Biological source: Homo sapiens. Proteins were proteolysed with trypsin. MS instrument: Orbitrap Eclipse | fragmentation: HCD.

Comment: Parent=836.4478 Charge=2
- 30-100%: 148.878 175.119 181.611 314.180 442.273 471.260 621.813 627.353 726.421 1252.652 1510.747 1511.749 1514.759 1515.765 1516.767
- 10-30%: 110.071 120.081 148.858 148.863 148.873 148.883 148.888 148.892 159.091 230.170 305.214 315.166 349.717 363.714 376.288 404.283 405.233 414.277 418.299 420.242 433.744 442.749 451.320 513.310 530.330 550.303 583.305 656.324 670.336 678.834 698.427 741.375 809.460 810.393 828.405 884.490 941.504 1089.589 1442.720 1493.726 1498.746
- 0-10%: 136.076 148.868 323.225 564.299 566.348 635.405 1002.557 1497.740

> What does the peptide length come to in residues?
It has 12 residues.

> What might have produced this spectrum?
[+304.2071]-DYSASINSLLER 99%

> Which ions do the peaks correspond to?
Imm-Y at 136.076, y(1) at 175.119, tag ion at 305.214, int SIN at 315.166, b(1) at 420.242, y(4) at 530.330, b(2) at 583.305, b(3) at 670.336, b(4) at 741.375, b(5)-H2O at 810.393, b(5) at 828.405, y(9) at 1002.557, y(10) at 1089.589, y(11) at 1252.652

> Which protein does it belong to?
Nesprin-2 (SYNE2, Q8WXH0), residues 1107 to 1118.